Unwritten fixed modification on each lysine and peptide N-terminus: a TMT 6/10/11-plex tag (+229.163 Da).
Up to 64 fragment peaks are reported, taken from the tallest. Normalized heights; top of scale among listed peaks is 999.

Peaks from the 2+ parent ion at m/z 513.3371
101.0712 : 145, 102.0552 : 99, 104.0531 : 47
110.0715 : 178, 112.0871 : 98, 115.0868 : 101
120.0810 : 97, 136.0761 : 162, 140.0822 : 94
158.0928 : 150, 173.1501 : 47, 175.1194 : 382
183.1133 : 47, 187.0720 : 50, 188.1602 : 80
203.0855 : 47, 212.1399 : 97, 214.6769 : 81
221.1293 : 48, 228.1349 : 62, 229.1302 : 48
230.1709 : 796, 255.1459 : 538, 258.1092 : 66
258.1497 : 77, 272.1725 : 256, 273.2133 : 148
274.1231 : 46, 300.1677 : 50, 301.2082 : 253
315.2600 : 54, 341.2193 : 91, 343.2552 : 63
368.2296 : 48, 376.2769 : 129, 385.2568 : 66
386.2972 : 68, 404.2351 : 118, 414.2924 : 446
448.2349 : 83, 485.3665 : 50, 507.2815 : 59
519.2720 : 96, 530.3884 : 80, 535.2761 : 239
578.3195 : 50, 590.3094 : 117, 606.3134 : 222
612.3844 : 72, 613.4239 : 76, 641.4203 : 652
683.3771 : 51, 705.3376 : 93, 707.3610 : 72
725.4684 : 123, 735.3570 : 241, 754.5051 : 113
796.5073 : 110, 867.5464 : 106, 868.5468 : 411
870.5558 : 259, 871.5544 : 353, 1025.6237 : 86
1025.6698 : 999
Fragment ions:
175.1194,y1
272.1725,y2
385.2568,y3
612.3844,y5
725.4684,y6
301.2082,b1
414.2924,b2
641.4203,b4
754.5051,b5
158.0928,y1-17
255.1459,y2-17
368.2296,y3-17
273.2133,a1
386.2972,a2
485.3665,a3
613.4239,a4
1025.6698,parent
341.2193,internal LVQ
101.0712,immonium Q
112.0871,immonium R-17
230.1709,intact tag
Proposed peptide: ALVQLPR
Assignment confidence: 90%
Mods: only the fixed ones
Chemical formula: C44[13C]4H85N12[15N]O11
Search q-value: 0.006
Measured neutral mass: 1024.660 Da
Order not shown by the fragments: V3-Q4

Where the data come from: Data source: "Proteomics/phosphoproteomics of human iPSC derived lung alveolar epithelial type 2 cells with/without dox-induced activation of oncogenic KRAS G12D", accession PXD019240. The sample was obtained from Homo sapiens. Experimental condition: strain: iPSC line with NKX2-1 GFP and SFTPC tdTomato reporters; material: iPSC-derived alveolar epithelial type 2 cells; genotype: doxycycline-inducible KRAS G12D in AAVS1; extract: whole proteome; tmt mix: doxycycline vs vehicle. The protease here was trypsin. Recorded on Q Exactive HF-X. The software merged each recognised isotope cluster into one peak at charge 1.